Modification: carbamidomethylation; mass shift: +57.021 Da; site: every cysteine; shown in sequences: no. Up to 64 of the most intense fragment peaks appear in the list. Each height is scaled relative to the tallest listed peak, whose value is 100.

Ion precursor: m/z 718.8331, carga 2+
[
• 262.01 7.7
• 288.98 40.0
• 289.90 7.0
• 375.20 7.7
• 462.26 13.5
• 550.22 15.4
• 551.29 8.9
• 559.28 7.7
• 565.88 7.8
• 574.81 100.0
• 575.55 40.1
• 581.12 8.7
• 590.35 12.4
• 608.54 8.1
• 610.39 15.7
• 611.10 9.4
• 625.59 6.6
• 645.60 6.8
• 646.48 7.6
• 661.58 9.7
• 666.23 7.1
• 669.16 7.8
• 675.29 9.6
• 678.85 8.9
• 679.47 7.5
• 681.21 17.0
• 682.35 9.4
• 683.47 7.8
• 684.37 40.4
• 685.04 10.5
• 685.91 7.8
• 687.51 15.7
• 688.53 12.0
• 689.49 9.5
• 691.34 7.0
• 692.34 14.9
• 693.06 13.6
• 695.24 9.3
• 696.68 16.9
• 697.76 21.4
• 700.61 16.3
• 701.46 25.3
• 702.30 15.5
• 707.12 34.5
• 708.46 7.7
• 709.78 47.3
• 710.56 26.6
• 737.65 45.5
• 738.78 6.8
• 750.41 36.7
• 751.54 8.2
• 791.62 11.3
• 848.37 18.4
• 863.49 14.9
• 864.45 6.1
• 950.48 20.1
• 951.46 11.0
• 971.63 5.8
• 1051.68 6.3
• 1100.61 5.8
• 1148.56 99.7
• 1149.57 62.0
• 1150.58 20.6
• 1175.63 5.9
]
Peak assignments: 375.20 y3 +ISR, 462.26 y4 +S, 590.35 y5 +Q, 750.41 y6 +C, 863.49 y7 +L, 950.48 y8 +S, 1051.68 y9 +T, 1148.56 y10 +P, 574.81 y10 2+, 610.39 y11 2+ +A, 288.98 b3 +CGA, 1175.63 b11, 565.88 y10-H2O 2+, 709.78 prec-H2O 2+, 751.54 y6 M+1, 864.45 y7 M+1, 951.46 y8 M+1, 1149.57 y10 M+1
Best candidate: CGAPTSLCQSISR - firm
Molecular formula: C56H97N19O21S2
Monoisotopic mass: 1435.6548 Da
Mass error: -2.2 ppm
Share of listed intensity explained: 45%
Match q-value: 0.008
Protein's organism: Mus musculus
Residues the ladder does not order: C1-G2, S12-R13

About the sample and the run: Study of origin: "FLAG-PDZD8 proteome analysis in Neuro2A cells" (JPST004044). The sample was taken from Mus musculus. Sample conditions: strain: Neuro2A; material: cells; extract: FLAG immunoprecipitate. Digestion enzyme: trypsin. Acquisition instrument: LTQ Orbitrap. Low-resolution MS/MS; allow 0.5 m/z on fragment masses.